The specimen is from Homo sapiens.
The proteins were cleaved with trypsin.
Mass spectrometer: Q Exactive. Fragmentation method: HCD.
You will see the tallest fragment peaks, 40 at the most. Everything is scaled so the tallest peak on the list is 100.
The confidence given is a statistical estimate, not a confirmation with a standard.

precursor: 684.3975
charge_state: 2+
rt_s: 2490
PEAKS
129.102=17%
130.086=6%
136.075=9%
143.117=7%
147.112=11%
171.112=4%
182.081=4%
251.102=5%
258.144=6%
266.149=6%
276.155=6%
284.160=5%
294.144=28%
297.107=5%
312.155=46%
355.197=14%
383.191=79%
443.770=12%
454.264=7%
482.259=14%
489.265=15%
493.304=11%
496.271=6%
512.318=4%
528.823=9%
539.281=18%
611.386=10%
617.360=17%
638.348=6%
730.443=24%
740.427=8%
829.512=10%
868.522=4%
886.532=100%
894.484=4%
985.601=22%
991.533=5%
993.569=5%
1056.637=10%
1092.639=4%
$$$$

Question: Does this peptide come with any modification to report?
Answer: Yes. The peptide carries the following: cyclisation to pyroglutamate on the N-terminus.

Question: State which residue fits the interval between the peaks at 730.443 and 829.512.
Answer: Gap: 99.069 | Match: valine (V) | Residue mass: 99.068

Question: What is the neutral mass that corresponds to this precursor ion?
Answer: The expression (m/z − 1.00728) × 2 evaluates to 1366.780 Da.

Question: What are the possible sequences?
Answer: (-17.03)-QTVAVGVIKNVEK
Probability: 99%
Runners-up: none

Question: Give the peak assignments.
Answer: y1-H2O+ = 129.102; y1-NH3+ = 130.086; internal VA-CO = 143.117; y1+ = 147.112; internal VA = 171.112; y2-H2O+ = 258.144; y2+ = 276.155; a3+ = 284.160; b3-H2O+ = 294.144; b3+ = 312.155; a4+ = 355.197; b4+ = 383.191; y8++ = 443.770; a5+ = 454.264; b5+ = 482.259; y4+ = 489.265; y9++ = 493.304; y10++ = 528.823; b6+ = 539.281; y5+ = 617.360; b7+ = 638.348; y6+ = 730.443; y7+ = 829.512; y8-H2O+ = 868.522; y8+ = 886.532; y9+ = 985.601; b10+ = 993.569; y10+ = 1056.637; b11+ = 1092.639

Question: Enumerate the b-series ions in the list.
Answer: b3, b4, b5, b6, b7, b10 and b11.

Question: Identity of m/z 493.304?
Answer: m/z 493.304 represents y9++, namely the last 9 residues (VGVIKNVEK), charge 2+.